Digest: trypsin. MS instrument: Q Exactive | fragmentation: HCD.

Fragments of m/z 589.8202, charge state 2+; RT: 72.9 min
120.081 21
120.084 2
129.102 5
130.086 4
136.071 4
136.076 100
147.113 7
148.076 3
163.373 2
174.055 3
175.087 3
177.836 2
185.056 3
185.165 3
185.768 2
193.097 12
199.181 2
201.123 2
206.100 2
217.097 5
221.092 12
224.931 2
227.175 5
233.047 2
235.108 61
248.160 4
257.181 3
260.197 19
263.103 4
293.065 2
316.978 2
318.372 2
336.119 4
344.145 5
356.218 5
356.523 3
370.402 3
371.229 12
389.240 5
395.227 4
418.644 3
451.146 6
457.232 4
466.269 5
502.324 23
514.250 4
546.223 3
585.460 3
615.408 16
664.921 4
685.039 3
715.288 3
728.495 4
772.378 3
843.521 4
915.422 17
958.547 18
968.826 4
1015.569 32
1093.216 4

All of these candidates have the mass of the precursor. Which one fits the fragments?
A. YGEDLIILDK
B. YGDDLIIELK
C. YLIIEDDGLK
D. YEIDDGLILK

B.

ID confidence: 0.99
What each peak is: imm Y 136.076, y9 1015.569, y4 502.324, y2 260.197, y8 958.547, y5 615.408, b2 221.092, a2 193.097, y3-H2O 371.229, y1 147.113, b4 451.146, y1-H2O 129.102, IIE internal 356.218, DDL internal 344.145, LI internal 227.175, y3 389.240, y6 728.495, y7 843.521, DDLI internal 457.232, b3 336.119, y1-NH3 130.086, b5-H2O 546.223, LI-CO internal 199.181